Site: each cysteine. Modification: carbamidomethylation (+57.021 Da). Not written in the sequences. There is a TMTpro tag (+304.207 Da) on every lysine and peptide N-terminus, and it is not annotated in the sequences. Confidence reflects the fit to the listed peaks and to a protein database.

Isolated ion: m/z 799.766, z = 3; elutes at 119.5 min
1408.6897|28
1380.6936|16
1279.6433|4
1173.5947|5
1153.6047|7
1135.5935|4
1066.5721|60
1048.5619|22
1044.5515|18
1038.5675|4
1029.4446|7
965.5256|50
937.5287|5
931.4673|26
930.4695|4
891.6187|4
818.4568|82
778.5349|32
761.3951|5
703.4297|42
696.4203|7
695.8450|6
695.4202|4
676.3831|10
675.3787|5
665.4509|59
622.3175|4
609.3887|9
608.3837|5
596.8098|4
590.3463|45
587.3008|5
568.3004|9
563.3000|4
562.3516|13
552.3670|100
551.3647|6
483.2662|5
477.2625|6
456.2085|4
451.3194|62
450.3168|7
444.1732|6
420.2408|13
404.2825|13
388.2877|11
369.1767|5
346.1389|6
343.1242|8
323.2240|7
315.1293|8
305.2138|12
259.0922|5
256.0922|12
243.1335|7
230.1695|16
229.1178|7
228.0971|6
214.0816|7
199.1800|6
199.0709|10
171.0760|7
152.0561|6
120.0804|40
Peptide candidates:
#1 DGIIDFTSGS(+79.97)ELLITK - favoured, 75%
#2 DGIIDFTS(+79.97)GSELLITK - outside chance, 20%
Too few site-determining ions to place the modification firmly.
From protein: Unconventional myosin-Ic (Myo1c, Q9WTI7)
Neutral mass: 2396.276 Da
Ion assignments (top candidate): [(120.0804, "immonium F"), (229.1178, "int(ID)"), (243.1335, "int(EL)"), (305.2138, "intact tag"), (420.2408, "b1"), (451.3194, "y1"), (477.2625, "b2"), (552.3670, "y2"), (562.3516, "a3"), (590.3463, "b3"), (665.4509, "y3"), (703.4297, "b4"), (778.5349, "y4"), (818.4568, "b5"), (891.6187, "y5"), (937.5287, "a6"), (965.5256, "b6"), (1048.5619, "b7-H2O"), (1066.5721, "b7"), (1135.5935, "b8-H2O"), (1153.6047, "b8"), (1279.6433, "b10-H3PO4"), (1408.6897, "b11-H3PO4")]

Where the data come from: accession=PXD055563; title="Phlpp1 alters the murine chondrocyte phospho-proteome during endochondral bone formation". The sample is from Mus musculus. The digesting enzyme was trypsin. Tandem mass spectra were obtained on Orbitrap Fusion Lumos.